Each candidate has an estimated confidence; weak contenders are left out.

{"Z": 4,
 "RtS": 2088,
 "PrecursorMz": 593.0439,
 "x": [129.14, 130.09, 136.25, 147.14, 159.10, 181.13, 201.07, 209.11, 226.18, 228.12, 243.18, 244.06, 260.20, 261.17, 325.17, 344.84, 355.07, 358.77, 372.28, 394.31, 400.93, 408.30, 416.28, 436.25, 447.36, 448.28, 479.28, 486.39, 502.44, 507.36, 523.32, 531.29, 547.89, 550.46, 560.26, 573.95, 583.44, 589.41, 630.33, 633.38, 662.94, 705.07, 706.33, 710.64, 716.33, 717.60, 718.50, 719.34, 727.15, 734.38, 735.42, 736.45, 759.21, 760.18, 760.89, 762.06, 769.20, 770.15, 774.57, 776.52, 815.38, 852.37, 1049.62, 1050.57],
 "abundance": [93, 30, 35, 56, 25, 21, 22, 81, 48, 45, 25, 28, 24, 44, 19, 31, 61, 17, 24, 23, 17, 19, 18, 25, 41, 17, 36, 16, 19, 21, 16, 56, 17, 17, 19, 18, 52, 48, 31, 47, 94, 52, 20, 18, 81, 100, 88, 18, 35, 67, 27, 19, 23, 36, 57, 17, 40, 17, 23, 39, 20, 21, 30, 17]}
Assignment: AHYGGFTVQNEANKYQ(+0.98)ISVNK, probability 85%; AHYGGFTVQNEAN(+0.98)KYQISVNK, probability 10%
Same sequence; the site is what is uncertain.
Modifications: deamidation on Q16
Molecular formula: C105H157N29O34
Monoisotopic mass: 2368.1448 Da
Precursor error: +0.7 ppm
Share of listed intensity explained: 40%
Neutral mass: 2368.146 Da
Fragment annotation, taking the likeliest candidate: 129.14 = y1-H2O, 716.33 = b7-H2O, 209.11 = b2, 734.38 = b7, 147.14 = y1, 705.07 = y12²⁺, 583.44 = y10²⁺, 633.38 = b6, 261.17 = y2, 447.36 = y4, 769.20 = y13²⁺, 136.25 = Y immonium, 735.42 = b7 M+1, 243.18 = y2-H2O, 372.28 = b3, 852.37 = y7, 181.13 = a2, 815.38 = b8-H2O, 706.33 = a7, 560.26 = y5, 547.89 = y9²⁺, 486.39 = b5

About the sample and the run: Species sampled: Homo sapiens. Recorded for this sample: material: cerebrospinal fluid; time: first demyelinating attack. The enzyme used for digestion was trypsin. Spectrometer: Orbitrap Fusion. The fragment scans are low resolution (about ±0.5 m/z).